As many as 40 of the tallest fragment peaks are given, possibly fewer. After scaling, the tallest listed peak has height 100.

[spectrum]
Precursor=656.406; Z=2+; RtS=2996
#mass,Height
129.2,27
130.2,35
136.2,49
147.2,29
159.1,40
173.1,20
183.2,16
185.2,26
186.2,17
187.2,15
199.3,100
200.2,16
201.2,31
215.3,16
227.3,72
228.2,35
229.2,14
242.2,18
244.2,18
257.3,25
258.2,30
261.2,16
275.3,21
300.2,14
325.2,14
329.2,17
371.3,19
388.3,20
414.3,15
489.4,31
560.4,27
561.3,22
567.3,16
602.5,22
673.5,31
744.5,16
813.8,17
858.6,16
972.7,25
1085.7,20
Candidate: ILLNNAALTIQK
P(correct): 99%
Chemical formula: C59H106N16O17
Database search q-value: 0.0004
Neutral mass: 1310.797 Da
Order not fixed by the main ion series: none
Fragment matches: 129.2 y(1)-H2O; 130.2 y(1)-NH3; 147.2 y(1); 199.3 a(2); 227.3 b(2); 257.3 y(2)-H2O; 258.2 y(2)-NH3; 275.3 y(2); 371.3 y(3)-NH3; 388.3 y(3); 489.4 y(4); 602.5 y(5); 673.5 y(6); 744.5 y(7); 858.6 y(8); 972.7 y(9); 1085.7 y(10)

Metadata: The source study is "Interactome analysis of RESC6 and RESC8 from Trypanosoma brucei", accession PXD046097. The analysed material came from Trypanosoma brucei. Protease: trypsin. The instrument was Orbitrap Fusion Lumos, and the fragmentation method was HCD. Low-resolution MS/MS; allow 0.5 m/z on fragment masses.